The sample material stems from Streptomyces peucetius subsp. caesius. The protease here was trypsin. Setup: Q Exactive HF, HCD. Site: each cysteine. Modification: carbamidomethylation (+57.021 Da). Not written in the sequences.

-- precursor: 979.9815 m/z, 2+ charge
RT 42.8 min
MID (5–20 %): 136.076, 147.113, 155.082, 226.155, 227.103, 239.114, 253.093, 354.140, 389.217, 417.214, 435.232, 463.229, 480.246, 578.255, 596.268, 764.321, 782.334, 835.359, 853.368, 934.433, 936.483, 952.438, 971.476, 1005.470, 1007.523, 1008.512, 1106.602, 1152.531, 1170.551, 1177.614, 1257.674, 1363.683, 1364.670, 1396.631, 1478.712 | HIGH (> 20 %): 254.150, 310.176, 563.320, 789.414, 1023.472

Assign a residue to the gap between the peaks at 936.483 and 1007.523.
That is a gap of 71.040, so it matches alanine (A) (residue mass 71.037).

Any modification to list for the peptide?
None.

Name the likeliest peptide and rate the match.
ELTHDGEAVAFPEPGVYK
How sure: 99%
Lower-ranked matches: none close

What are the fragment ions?
immonium Y = 136.076, y1 = 147.113, int PG = 155.082, int PE = 227.103, int TH = 239.114, int HD = 253.093, int PGV = 254.150, y2 = 310.176, int THD = 354.140, int AVAF = 389.217, int PGVY = 417.214, b4-H2O = 463.229, int PEPGV = 480.246, y5 = 563.320, b5-H2O = 578.255, b5 = 596.268, b7-H2O = 764.321, b7 = 782.334, y7 = 789.414, b8-H2O = 835.359, b8 = 853.368, b9-H2O = 934.433, y8 = 936.483, b9 = 952.438, prec-NH3²⁺ = 971.476, b10-H2O = 1005.470, y9 = 1007.523, b10 = 1023.472, y10 = 1106.602, b11-H2O = 1152.531, b11 = 1170.551, y11 = 1177.614, y13 = 1363.683, b13 = 1396.631, y14 = 1478.712